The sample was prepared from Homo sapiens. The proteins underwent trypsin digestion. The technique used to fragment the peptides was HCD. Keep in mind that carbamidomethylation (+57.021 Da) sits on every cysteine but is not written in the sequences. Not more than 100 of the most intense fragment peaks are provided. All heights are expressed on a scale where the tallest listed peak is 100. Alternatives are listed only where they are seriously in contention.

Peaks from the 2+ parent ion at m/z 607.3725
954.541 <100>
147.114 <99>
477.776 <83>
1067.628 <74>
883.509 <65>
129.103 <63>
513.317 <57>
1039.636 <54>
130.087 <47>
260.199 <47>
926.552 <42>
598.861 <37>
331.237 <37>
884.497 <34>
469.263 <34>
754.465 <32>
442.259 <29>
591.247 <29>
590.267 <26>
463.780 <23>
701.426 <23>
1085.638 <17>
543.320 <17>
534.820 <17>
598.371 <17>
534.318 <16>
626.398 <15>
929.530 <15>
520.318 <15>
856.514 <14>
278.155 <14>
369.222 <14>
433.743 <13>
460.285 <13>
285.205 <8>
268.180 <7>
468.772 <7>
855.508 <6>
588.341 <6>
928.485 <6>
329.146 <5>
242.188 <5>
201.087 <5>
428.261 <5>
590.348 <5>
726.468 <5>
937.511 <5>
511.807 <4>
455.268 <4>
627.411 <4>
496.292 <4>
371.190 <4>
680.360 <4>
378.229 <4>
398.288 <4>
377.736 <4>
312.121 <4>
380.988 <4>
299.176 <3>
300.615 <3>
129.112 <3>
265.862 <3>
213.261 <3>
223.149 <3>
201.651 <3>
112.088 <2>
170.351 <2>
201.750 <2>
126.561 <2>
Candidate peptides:
  KRLDIQEALK [confident]
Elemental formula: C53H96N16O16
Precursor error: +9.4 ppm
Explained intensity: 83%
Backbone bonds with an ion: 9 of 9
Source protein: SWI/SNF-related matrix-associated actin-dependent regulator of chromatin subfamily D member 1 (SMARCD1, Q96GM5)
Taxon: Homo sapiens
Neutral mass: 1212.730 Da
Order not shown by the fragments: none
Explained peaks: R-NH3 immonium = 112.088; y(1)-H2O = 129.103; y(1)-NH3 = 130.087; y(1) = 147.114; internal-EA = 201.087; y(2)-H2O = 242.188; y(2) = 260.199; b(2)-NH3 = 268.180; b(2) = 285.205; internal-QEA = 329.146; y(3) = 331.237; b(6)-NH3++ = 369.222; b(6)++ = 377.736; b(3) = 398.288; b(7)-NH3++ = 433.743; b(7)++ = 442.259; y(4) = 460.285; b(8)-H2O++ = 468.772; b(8)-NH3++ = 469.263; b(8)++ = 477.776; b(4)-NH3 = 496.292; b(4) = 513.317; b(9)++ = 534.318; y(9)-NH3++ = 534.820; y(9)++ = 543.320; y(5) = 588.341; p-H2O++ = 598.371; p-NH3++ = 598.861; b(5) = 626.398; y(6) = 701.426; a(6) = 726.468; b(6) = 754.465; a(7) = 855.508; b(7) = 883.509; a(8) = 926.552; y(8) = 929.530; b(8)-NH3 = 937.511; b(8) = 954.541; a(9) = 1039.636; b(9) = 1067.628; y(9) = 1085.638